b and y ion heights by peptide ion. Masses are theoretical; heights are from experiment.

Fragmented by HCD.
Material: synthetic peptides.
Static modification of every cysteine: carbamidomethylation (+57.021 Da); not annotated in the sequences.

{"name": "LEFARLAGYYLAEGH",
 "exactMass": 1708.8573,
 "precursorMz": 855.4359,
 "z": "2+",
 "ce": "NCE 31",
 "peak_list": [[156.077, 100, "y1"], [213.098, 86, "y2"], [243.134, 6, "b2"], [342.141, 34, "y3"], [390.202, 2, "b3"], [413.178, 34, "y4"], [511.277, 3, "b9²⁺"], [526.262, 12, "y5"], [592.809, 7, "b10²⁺"], [617.341, 5, "b5"], [649.351, 3, "b11²⁺"], [660.838, 1, "y12²⁺"], [689.325, 8, "y6"], [730.425, 3, "b6"], [734.373, 10, "y13²⁺"], [798.894, 2, "y14²⁺"], [801.462, 7, "b7"], [852.389, 2, "y7"], [858.483, 4, "b8"], [909.410, 5, "y8"], [980.447, 2, "y9"], [1021.547, 14, "b9"], [1093.531, 2, "y10"], [1184.610, 18, "b10"], [1297.694, 17, "b11"], [1368.731, 18, "b12"], [1467.738, 1, "y13"], [1497.774, 25, "b13"], [1554.795, 26, "b14"]]}

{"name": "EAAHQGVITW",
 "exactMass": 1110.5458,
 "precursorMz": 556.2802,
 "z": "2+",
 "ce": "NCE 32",
 "peak_list": [[201.087, 2, "b2"], [205.097, 98, "y1"], [306.145, 100, "y2"], [347.169, 2, "b7²⁺"], [403.711, 1, "b8²⁺"], [409.183, 20, "b4"], [419.229, 2, "y3"], [454.235, 10, "b9²⁺"], [537.242, 25, "b5"], [594.263, 31, "b6"], [693.331, 93, "b7"], [806.416, 50, "b8"], [907.463, 24, "b9"]]}

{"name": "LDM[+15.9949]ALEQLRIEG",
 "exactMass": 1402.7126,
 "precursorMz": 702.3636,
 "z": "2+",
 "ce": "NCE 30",
 "peak_list": [[229.118, 10, "b2"], [318.166, 7, "y3"], [376.154, 37, "b3"], [447.191, 45, "b4"], [474.267, 36, "y4"], [543.784, 18, "b9²⁺"], [560.275, 18, "b5"], [587.351, 27, "y5"], [588.308, 7, "y10²⁺"], [645.822, 7, "y11²⁺"], [715.410, 39, "y6"], [844.452, 100, "y7"], [957.536, 59, "y8"], [1028.573, 56, "y9"], [1086.561, 13, "b9"], [1175.609, 6, "y10"], [1290.636, 9, "y11"]]}

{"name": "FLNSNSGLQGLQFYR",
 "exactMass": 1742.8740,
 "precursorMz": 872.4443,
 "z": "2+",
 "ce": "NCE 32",
 "peak_list": [[175.119, 23, "y1"], [261.160, 43, "b2"], [338.182, 24, "y2"], [375.203, 20, "b3"], [462.235, 5, "b4"], [485.251, 39, "y3"], [576.278, 3, "b5"], [613.309, 43, "y4"], [663.310, 4, "b6"], [720.331, 4, "b7"], [726.393, 14, "y5"], [783.415, 100, "y6"], [833.415, 2, "b8"], [911.473, 79, "y7"], [1024.557, 24, "y8"], [1081.579, 78, "y9"], [1168.611, 66, "y10"], [1282.654, 43, "y11"], [1369.686, 40, "y12"], [1483.729, 38, "y13"]]}

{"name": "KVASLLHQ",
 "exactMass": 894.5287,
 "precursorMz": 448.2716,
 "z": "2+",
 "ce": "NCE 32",
 "peak_list": [[147.076, 35, "y1"], [228.171, 10, "b2"], [284.135, 100, "y2"], [299.208, 3, "b3"], [375.237, 6, "b7²⁺"], [386.240, 2, "b4"], [397.219, 17, "y3"], [499.324, 5, "b5"], [510.303, 6, "y4"], [597.336, 21, "y5"], [612.408, 17, "b6"], [668.373, 81, "y6"], [749.467, 13, "b7"], [767.441, 41, "y7"]]}